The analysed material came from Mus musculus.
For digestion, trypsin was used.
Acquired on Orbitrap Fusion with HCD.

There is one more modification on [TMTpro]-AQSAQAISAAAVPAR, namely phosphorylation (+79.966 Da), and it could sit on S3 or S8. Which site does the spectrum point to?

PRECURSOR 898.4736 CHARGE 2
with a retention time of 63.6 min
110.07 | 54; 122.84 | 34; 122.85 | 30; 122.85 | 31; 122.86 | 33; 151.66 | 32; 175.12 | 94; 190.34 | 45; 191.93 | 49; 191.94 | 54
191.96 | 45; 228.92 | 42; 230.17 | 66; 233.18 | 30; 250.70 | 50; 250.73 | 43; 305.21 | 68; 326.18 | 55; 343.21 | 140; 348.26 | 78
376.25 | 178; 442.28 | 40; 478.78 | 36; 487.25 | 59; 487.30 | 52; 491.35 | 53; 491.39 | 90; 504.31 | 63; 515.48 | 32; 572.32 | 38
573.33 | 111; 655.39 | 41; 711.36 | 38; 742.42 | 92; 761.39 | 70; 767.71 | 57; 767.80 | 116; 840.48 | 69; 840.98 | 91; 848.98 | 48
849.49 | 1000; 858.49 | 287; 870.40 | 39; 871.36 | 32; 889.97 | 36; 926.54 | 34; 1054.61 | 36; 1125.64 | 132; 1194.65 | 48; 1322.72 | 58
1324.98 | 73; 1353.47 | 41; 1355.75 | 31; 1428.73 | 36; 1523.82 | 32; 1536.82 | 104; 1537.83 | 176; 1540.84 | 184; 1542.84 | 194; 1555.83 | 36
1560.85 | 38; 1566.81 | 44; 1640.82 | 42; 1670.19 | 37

The observation of y8 at 742.42, b5 at 870.40 and y12 at 1125.64 is consistent with S3 and inconsistent with S8. Site = S3; peptide = [TMTpro]-AQS[Phospho]AQAISAAAVPAR.

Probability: 99%
Assignments:
175.12	y1
305.21	whole tag
326.18	y3-NH3
343.21	y3
348.26	a1
376.25	b1
442.28	y4
504.31	b2
573.33	b3-H3PO4
655.39	y7
742.42	y8
849.49	prec-H3PO4++
870.40	b5
889.97	prec-NH3++
926.54	y10
1054.61	y11
1125.64	y12
1194.65	y13-H3PO4
1322.72	y14-H3PO4
1355.75	b12-H3PO4